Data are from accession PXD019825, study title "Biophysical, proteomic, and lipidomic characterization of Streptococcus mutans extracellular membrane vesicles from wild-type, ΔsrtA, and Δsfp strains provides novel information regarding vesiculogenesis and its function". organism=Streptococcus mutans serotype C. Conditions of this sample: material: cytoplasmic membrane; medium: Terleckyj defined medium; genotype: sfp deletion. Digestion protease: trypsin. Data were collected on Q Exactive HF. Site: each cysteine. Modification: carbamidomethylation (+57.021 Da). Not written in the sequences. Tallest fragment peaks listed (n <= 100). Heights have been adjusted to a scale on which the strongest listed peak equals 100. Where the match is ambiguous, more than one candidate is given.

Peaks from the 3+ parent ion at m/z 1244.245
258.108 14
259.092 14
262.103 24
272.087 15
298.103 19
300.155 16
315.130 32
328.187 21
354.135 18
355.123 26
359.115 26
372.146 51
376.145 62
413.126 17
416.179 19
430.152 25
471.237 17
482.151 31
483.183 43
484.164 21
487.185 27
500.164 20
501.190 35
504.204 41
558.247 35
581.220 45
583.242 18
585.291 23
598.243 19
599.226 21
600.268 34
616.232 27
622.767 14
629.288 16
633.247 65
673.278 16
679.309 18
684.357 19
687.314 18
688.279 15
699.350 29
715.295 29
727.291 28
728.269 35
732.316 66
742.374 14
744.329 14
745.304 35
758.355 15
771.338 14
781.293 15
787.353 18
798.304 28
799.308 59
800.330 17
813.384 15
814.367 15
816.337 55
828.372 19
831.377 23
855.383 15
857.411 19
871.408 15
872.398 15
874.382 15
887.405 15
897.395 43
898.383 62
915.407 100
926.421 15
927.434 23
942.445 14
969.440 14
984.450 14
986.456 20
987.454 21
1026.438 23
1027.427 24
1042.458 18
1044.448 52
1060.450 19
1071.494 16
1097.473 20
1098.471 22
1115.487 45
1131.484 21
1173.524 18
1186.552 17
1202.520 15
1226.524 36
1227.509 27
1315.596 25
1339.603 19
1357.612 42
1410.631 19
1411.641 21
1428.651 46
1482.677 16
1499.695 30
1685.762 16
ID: QGEDSVEAVEAELAAGETQADSIEEIVEVVEGANEN
Assignment confidence: 90%
PTMs: none; Molecular formula: C153H244N40O68; Monoisotopic mass: 3729.6865 Da; Cleavages seen: 16 of 35; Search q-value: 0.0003; Protein match: Small ribosomal subunit protein uS2 (rpsB, Q8DS11); Protein positions: 226-261; Protein's organism: Streptococcus mutans; Residues whose order the peaks leave open: Q1-E3, D4-E7, E12-L13, G16-E17, T18-E28, G32-A33, E35-N36
Ion assignments: y2 at 262.103; y3 at 376.145; y5 at 504.204; y6 at 633.247; y7 at 732.316; y8 at 831.377; b3 at 315.130; b7 at 745.304; b8 at 816.337; b9 at 915.407; b10 at 1044.448; b11 at 1115.487; b13 at 1357.612; b14 at 1428.651; b15 at 1499.695; b17 at 1685.762; y7-NH3 at 715.295; b3-NH3 at 298.103; b4-NH3 at 413.126; b5-NH3 at 500.164; b6-H2O at 598.243; b6-NH3 at 599.226; b7-H2O at 727.291; b7-NH3 at 728.269; b8-NH3 at 799.308; b9-H2O at 897.395; b9-NH3 at 898.383; b10-H2O at 1026.438; b10-NH3 at 1027.427; b11-H2O at 1097.473; b12-H2O at 1226.524; b12-NH3 at 1227.509; b13-H2O at 1339.603; b14-H2O at 1410.631; a9 at 887.405; AGE internal at 258.108; EE internal at 259.092; VEA internal at 300.155; VEV internal at 328.187; GETQ internal at 416.179; b11-H2O isotope at 1098.471; b14-H2O isotope at 1411.641